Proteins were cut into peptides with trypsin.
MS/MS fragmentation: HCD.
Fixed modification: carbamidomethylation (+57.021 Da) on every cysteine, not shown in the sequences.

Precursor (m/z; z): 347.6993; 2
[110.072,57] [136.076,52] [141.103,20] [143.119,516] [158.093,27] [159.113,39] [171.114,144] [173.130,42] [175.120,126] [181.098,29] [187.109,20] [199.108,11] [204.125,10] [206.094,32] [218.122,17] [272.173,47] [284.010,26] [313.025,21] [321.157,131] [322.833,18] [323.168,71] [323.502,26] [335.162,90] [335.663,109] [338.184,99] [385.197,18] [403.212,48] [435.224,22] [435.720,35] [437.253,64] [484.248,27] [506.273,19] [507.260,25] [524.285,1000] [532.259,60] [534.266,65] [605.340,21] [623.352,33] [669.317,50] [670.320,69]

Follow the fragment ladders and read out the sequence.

The neutral mass calculated from the precursor m/z 347.6993 and charge 2+ is 693.384 Da.

Beginning at water plus a proton (19.018), read the y ions from the C-terminus:
y1 175.120: +156.102 = R
y2 338.184: +163.064 = Y
y3 437.253: +99.069 = V
y4 524.285: +87.032 = S
y5 623.352: +99.067 = V
From the last y ion to the whole peptide (MH+): 71.04 = A

The peptide comes out as AVSVYR, calculated mass 693.381 Da.

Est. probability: 0.99
What each peak is: {"Y immonium": 136.076, "a2+": 143.119, "y1-NH3+": 158.093, "internal VS-CO": 159.113, "b2+": 171.114, "y1+": 175.120, "internal VS": 187.109, "y2-NH3+": 321.157, "y2+": 338.184, "y3+": 437.253, "y4-H2O+": 506.273, "y4-NH3+": 507.260, "y4+": 524.285, "y5-H2O+": 605.340, "y5+": 623.352}